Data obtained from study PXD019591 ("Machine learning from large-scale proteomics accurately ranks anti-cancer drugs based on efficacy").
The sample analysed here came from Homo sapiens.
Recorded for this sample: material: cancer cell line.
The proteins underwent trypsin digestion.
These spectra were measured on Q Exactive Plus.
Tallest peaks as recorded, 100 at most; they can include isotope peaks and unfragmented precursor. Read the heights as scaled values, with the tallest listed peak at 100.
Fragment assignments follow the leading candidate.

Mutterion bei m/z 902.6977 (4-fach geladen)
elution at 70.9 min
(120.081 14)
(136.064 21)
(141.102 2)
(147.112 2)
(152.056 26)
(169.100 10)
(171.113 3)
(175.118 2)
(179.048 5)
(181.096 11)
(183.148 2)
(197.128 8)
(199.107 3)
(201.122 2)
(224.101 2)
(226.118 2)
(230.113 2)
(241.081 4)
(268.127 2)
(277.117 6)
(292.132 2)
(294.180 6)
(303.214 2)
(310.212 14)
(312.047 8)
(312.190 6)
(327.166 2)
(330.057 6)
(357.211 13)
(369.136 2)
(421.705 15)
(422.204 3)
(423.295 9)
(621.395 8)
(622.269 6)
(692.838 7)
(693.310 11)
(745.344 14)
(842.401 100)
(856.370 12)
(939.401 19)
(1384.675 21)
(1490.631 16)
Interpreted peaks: [(120.08, "immonium F"), (147.11, "y1"), (171.11, "int(GL)"), (181.10, "int(PT-H2O)"), (197.13, "int(PV)"), (199.11, "int(PT)"), (226.12, "int(QP)"), (277.12, "int(FE)"), (294.18, "int(PTL-H2O)"), (310.21, "int(LPV)"), (312.19, "int(PTL)"), (327.17, "int(QPT)"), (421.71, "y7++"), (422.20, "y7++ 13C"), (423.30, "int(LPVL)"), (621.40, "int(PTLPVL)"), (622.27, "b5"), (692.84, "y13++"), (693.31, "b6"), (745.34, "y6"), (842.40, "y7"), (856.37, "b7"), (939.40, "b8-H2O"), (1384.68, "y13"), (1490.63, "b12")]
What it could be:
  RGS(+79.97)LQAYTFEEQPTLPVLLPTSSGLPPGWEEK (85%)
Modified residues: phosphorylation on S3
Molecular formula: C161H248N39O53P
Precursor error: -0.8 ppm
Matched intensity: 73%
Backbone bonds with an ion: 8 of 31
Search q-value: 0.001
Protein: E3 ubiquitin-protein ligase NEDD4 (NEDD4, P46934)
Position in protein: 745-776
Organism: Homo sapiens
Measured neutral mass: 3606.762 Da